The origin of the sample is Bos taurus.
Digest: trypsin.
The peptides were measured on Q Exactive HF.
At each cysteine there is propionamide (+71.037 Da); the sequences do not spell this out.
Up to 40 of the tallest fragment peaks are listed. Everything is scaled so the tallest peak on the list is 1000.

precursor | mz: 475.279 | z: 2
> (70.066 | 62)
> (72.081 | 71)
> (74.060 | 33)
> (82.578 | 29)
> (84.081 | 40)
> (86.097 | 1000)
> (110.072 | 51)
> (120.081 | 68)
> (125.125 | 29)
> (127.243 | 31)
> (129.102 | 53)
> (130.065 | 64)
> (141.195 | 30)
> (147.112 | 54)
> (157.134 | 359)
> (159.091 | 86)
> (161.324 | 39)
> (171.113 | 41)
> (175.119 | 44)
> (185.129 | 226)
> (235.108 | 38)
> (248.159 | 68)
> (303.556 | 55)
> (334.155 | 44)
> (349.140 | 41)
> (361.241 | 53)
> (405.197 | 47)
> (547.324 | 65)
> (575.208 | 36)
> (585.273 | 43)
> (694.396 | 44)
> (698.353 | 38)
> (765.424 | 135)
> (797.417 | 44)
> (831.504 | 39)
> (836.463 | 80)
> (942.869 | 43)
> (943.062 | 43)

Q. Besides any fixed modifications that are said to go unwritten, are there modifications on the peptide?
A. No reportable modification.

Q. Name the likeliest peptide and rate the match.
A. LAAFWLTK [0.99]

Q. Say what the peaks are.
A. T immonium (74.060) | K-NH3 immonium (84.081) | L/I immonium (86.097) | F immonium (120.081) | y1-H2O (129.102) | y1 (147.112) | a2 (157.134) | W immonium (159.091) | b2 (185.129) | y2 (248.159) | internal-FW (334.155) | y3 (361.241) | y4 (547.324) | y5 (694.396) | y6 (765.424) | y7 (836.463)

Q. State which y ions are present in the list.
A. y1, y2, y3, y4, y5, y6 and y7.

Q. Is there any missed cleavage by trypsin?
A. Count: 0.

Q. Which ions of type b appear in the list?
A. b2.